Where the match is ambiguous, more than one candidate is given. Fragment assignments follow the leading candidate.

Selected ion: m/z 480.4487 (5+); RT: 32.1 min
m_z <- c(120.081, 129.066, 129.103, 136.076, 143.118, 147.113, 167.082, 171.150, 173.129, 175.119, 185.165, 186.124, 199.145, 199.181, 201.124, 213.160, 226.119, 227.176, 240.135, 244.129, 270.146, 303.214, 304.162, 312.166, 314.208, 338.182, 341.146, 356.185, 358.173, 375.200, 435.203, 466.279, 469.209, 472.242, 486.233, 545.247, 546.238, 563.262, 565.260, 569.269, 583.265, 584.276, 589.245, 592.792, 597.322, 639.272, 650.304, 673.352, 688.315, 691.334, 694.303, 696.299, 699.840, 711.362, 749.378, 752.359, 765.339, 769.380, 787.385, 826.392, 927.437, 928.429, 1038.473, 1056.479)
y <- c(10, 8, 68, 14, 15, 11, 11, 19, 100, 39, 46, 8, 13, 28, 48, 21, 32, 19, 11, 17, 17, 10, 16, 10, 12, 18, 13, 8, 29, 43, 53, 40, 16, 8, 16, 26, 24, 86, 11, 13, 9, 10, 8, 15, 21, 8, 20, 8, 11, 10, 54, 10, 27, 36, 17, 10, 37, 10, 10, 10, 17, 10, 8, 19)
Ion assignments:
y(7) 928.429
b(2) 186.124
b(4) 358.173
b(5) 486.233
b(8) 787.385
y(9)-H2O++ 584.276
y(11)-H2O++ 691.334
b(3)-NH3 226.119
b(4)-NH3 341.146
b(5)-NH3 469.209
b(6)-H2O 569.269
b(8)-H2O 769.380
immonium Y 136.076
Putative peptide: KGGDQTSLLVVDKETDNM(+15.99)YRL [good]
Mods: oxidation on M18
Formula: C101H168N28O37S
Theoretical neutral mass: 2397.1846 Da
Precursor error: +9.4 ppm
Intensity explained: 14%
Residues the ladder does not order: K1-G2, G3-D4, T6-L8, L9-E14, T15-L21

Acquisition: Material from Homo sapiens was analysed. Acquired with HCD fragmentation.